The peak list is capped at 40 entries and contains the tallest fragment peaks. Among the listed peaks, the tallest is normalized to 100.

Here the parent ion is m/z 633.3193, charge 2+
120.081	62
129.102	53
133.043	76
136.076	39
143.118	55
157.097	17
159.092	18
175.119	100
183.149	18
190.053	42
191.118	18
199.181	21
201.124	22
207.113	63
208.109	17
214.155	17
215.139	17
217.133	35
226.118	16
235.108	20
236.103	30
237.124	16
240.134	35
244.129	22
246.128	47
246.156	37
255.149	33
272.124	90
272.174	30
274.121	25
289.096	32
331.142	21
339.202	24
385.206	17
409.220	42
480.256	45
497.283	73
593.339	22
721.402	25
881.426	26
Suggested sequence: [+43.0058]-DIIC[+57.0215]QIAYAR - 85%
Formula: C54H88N16O17S | Share of listed intensity explained: 38% | Cleavages seen: 8 of 9 | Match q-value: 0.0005 | Protein match: Large ribosomal subunit protein uL18 (RPL5, P46777) | Location: 59-68 | Observed mass: 1264.624 Da
Ion assignments:
120.081	62 ?
129.102	53 ?
133.043	76 imm C(cam)
136.076	39 imm Y
143.118	55 ?
157.097	17 ?
159.092	18 ?
175.119	100 y1
183.149	18 ?
190.053	42 ?
191.118	18 ?
199.181	21 ?
201.124	22 ?
207.113	63 ?
208.109	17 ?
214.155	17 ?
215.139	17 ?
217.133	35 ?
226.118	16 ?
235.108	20 ?
236.103	30 ?
237.124	16 ?
240.134	35 ?
244.129	22 a2
246.128	47 ?
246.156	37 y2
255.149	33 ?
272.124	90 b2
272.174	30 ?
274.121	25 ?
289.096	32 ?
331.142	21 ?
339.202	24 ?
385.206	17 b3
409.220	42 y3
480.256	45 y4
497.283	73 ?
593.339	22 y5
721.402	25 y6
881.426	26 y7

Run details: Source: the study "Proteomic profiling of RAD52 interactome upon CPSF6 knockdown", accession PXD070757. Organism: Homo sapiens. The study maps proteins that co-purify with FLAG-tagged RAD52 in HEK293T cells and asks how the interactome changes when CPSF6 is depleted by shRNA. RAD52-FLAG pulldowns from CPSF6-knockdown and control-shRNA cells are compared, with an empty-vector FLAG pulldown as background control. The sample: strain: HEK293T; material: cells; treatment: RAD52-FLAG bait; extract: anti-FLAG immunoprecipitation. Digest: trypsin. Which instrument and fragmentation? Q Exactive and HCD.